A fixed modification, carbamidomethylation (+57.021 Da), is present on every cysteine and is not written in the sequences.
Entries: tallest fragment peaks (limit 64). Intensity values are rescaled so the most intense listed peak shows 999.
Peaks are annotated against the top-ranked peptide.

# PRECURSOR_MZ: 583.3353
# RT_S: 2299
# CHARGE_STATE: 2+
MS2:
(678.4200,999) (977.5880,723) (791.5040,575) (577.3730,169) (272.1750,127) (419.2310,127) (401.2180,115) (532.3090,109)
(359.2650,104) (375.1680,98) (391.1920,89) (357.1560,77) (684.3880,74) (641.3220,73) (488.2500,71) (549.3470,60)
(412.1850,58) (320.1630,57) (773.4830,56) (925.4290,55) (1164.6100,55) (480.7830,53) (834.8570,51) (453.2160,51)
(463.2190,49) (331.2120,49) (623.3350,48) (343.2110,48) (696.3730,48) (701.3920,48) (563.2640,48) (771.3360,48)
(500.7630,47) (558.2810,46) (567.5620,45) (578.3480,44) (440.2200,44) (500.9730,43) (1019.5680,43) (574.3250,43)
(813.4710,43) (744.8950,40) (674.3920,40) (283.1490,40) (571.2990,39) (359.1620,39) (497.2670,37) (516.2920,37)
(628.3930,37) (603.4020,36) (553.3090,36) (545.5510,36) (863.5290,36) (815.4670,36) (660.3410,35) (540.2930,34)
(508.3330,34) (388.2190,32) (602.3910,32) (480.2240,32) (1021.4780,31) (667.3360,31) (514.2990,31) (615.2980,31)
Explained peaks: 359.2650 [y3], 577.3730 [y5], 678.4200 [y6], 791.5040 [y7], 977.5880 [y8], 375.1680 [b3], 488.2500 [b4], 660.3410 [b6], 1019.5680 [b9], 773.4830 [y7-H2O], 480.7830 [y8-NH3 2+], 357.1560 [b3-H2O], 574.3250 [p-H2O 2+], 320.1630 [int. TAF], 401.2180 [int. TWL], 419.2310 [int. TAFV]
Interpretation: STWLTAFVLK [confident, 99%]
Formula: C57H88N12O14
Calculated monoisotopic mass: 1164.6543 Da
Mass error: +1.5 ppm
Intensity explained: 59%
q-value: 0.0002
Termini: one end was not made by the enzyme

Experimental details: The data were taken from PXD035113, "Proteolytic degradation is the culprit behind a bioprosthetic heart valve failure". The sample was prepared from Homo sapiens. Protein cleavage by trypsin. Measured on maXis.